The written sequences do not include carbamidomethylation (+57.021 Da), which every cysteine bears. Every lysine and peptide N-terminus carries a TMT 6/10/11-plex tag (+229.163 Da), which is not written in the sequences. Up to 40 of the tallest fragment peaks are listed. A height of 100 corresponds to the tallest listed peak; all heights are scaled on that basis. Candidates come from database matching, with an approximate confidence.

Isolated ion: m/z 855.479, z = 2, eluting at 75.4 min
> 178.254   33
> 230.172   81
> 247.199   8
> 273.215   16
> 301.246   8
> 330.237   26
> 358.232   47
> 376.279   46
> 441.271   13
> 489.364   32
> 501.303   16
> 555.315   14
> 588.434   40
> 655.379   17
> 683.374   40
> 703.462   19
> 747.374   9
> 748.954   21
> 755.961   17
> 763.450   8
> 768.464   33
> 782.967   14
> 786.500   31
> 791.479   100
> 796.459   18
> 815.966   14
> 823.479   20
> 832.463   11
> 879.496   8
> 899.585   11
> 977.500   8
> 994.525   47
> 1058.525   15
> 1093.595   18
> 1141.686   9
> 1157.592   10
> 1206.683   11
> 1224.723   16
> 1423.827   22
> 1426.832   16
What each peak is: y1 +K (376.279) | y2 +I (489.364) | y3 +V (588.434) | y4 +D (703.462) | b1 +Q (358.232) | b4 +M[+15.9949]NQ (747.374) | y5-CH4SO (786.500) | y6-CH4SO (899.585) | y8-CH4SO (1141.686) | b2-CH4SO (441.271) | b3-CH4SO (555.315) | b4-CH4SO (683.374) | b5-CH4SO (796.459) | b7-CH4SO (1058.525) | b8-CH4SO (1157.592) | a1 (330.237) | prec-CH4SO++ (823.479) | tag ion (230.172)
Call: QM[+15.9949]NQIM[+15.9949]DVIK, probability 0.99
Explained intensity: 51% | Species: Desulfitobacterium hafniense | Measured neutral mass: 1708.943 Da | Residues the ladder does not order: M2-Q4, I5-M6

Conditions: Species: Desulfitobacterium hafniense DCB-2. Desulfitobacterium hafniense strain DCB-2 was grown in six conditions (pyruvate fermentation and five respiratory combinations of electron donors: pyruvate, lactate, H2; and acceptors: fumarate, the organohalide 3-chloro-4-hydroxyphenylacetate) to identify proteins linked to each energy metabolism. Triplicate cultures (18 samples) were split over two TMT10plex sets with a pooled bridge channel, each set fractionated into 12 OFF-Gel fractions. Sample details: strain: DCB-2; material: cells; extract: OFF-Gel peptide fraction; fraction: 06. Digestion was done with trypsin. MS2 spectra: HCD, acquired on Orbitrap Fusion Lumos.